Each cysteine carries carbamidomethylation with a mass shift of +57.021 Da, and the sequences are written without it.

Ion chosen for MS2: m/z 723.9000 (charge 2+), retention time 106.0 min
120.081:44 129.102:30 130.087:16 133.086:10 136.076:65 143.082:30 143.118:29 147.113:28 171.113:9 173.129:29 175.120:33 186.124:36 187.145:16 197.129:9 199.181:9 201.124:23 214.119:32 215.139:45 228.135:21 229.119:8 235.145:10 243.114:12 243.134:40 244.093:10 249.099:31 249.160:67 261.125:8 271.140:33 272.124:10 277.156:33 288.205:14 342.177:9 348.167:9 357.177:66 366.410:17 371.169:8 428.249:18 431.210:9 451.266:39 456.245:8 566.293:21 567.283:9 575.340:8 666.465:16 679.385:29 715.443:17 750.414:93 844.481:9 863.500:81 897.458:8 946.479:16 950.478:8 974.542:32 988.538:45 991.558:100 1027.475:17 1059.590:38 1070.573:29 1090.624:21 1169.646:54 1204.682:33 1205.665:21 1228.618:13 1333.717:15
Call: LQ[Deamidated]NVQIALDYLR [very high]
Monoisotopic mass: 1445.7878 Da
Backbone bonds with an ion: 11 of 11
Neutral mass: 1445.785 Da
Residues the ladder does not order: none
Assignments:
136.08	Imm-Y
175.12	y1
186.12	internal-NV-CO
201.12	internal-LD-CO
214.12	internal-NV
215.14	a2
228.14	internal-VQ
229.12	internal-LD
243.13	b2
244.09	internal-Q[Deamidated]N
249.16	internal-YL-CO
277.16	internal-YL
288.21	y2
342.18	internal-NVQ
357.18	b3
428.25	a4
451.27	y3
456.25	b4
566.29	y4
567.28	b5-NH3
679.39	y5
750.41	y6
863.50	y7
974.54	y8-NH3
991.56	y8
1090.62	y9
1204.68	y10
1333.72	y11

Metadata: The sample derives from Homo sapiens. Sample details: run type: fraction series; strain: HEK293; material: cells; dose: 25 µg peptide; fraction: 03. Proteolytic enzyme: trypsin. The peptide ions were fragmented by HCD.